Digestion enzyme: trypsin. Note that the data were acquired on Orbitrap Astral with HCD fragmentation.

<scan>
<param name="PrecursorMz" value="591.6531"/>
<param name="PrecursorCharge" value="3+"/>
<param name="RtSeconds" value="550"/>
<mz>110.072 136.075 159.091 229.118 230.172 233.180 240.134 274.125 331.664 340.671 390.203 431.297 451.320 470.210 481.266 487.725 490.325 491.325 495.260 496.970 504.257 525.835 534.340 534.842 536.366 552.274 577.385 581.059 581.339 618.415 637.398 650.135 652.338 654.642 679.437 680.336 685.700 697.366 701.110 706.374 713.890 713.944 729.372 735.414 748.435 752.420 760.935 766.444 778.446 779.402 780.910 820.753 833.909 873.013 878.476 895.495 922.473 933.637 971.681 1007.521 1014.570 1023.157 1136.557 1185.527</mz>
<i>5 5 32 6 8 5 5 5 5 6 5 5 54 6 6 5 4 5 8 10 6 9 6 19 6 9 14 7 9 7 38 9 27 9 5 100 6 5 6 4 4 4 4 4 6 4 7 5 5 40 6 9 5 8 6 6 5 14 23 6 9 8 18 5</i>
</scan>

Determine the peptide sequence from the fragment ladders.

For the precursor at m/z 591.6531 in charge state 3+, the neutral mass is 1771.937 Da.

y ladder, starting at 19.018 for water plus a proton, read from the C-terminus:
y1 451.320: +432.302 = K(+304.21)
y2 637.398: +186.078 = W
y3 766.444: +129.046 = E
y4 895.495: +129.051 = E
Difference between MH+ and the last y ion: 877.45 = a stretch of undetermined residues

b ladder from the N-terminus, baseline proton = 1.007:
b? 495.260: +494.253 = a stretch of undetermined residues
b? 552.274: +57.014 = G
b? 680.336: +128.062 = Q
b? 779.402: +99.066 = V
b? 878.476: +99.074 = V
b? 1007.521: +129.045 = E
b? 1136.557: +129.036 = E
From the final b ion to the full peptide (MH+, water subtracted): 618.38 = a gap that may be K(+304.21) + W (this step gives no order)

The steps fix <494.253>GQVVEEWK[+304.2071], where a mass stands for residues that they leave open.

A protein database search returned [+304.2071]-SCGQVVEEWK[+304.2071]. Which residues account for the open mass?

Gap 494.253 -> [+304.2071]-SC (494.248)
Total: 1771.942 Da calculated, 1771.937 Da from the precursor.

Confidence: secure, 99%
Marked peaks:
451.320 → y1 +K[+304.2071]
637.398 → y2 +W
766.444 → y3 +E
895.495 → y4 +E
495.260 → b2 +[+304.2071]-SC
552.274 → b3 +G
680.336 → b4 +Q
779.402 → b5 +V
878.476 → b6 +V
1007.521 → b7 +E
1136.557 → b8 +E
748.435 → y3-H2O
652.338 → a4
229.118 → VE internal
159.091 → Imm-W